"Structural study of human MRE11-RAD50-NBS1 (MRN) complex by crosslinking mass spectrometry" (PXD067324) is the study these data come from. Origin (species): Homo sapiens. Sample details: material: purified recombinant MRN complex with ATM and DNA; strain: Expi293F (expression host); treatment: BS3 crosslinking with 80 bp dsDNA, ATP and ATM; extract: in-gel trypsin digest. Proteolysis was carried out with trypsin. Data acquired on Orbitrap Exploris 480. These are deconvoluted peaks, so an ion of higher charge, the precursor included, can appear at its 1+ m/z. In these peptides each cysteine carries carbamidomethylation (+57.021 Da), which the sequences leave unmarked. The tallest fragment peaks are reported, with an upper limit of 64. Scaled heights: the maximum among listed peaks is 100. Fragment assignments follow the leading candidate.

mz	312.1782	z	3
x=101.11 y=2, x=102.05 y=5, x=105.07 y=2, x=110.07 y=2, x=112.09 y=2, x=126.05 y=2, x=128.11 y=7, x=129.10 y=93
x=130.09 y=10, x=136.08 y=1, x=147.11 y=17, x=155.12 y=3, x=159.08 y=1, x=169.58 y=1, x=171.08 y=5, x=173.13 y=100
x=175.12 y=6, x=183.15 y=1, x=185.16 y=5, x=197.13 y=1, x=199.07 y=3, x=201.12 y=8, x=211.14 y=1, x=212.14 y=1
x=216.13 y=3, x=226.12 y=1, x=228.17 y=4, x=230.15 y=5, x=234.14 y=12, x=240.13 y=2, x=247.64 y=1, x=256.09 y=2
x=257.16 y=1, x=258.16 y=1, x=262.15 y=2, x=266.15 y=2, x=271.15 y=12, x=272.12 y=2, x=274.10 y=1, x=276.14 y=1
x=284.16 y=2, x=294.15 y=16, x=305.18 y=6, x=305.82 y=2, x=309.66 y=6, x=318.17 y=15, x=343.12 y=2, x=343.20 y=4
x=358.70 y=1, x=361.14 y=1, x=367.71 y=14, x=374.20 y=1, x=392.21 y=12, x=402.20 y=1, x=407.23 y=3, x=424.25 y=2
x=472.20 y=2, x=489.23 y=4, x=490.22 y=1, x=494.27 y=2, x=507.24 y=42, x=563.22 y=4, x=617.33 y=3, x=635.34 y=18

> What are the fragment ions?
immonium K 101.11 | y1-H2O 129.10 | y1-NH3 130.09 | y1 147.11 | SA internal 159.08 | a2 173.13 | b2 201.12 | y2-H2O 216.13 | VK internal 228.17 | y2 234.14 | N(+0.98)SA-H2O internal 256.09 | N(+0.98)SA internal 274.10 | y3 305.18 | y6-NH3^2+ 309.66 | y6^2+ 318.17 | VKN(+0.98) internal 343.20 | y7-H2O^2+ 358.70 | N(+0.98)SAS internal 361.14 | y7^2+ 367.71 | y4-H2O 374.20 | y4 392.21 | KN(+0.98)SA internal 402.20 | y8^2+ 424.25 | y5-H2O 489.23 | y5-NH3 490.22 | y5 507.24 | y6-H2O 617.33 | y6 635.34

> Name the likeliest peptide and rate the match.
SIVKN(+0.98)SASK (0.99)

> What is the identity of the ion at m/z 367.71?
The identity of the m/z 367.71 peak is y7^2+: the last 7 residues (VKNSASK), charge 2+.

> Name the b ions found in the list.
b2.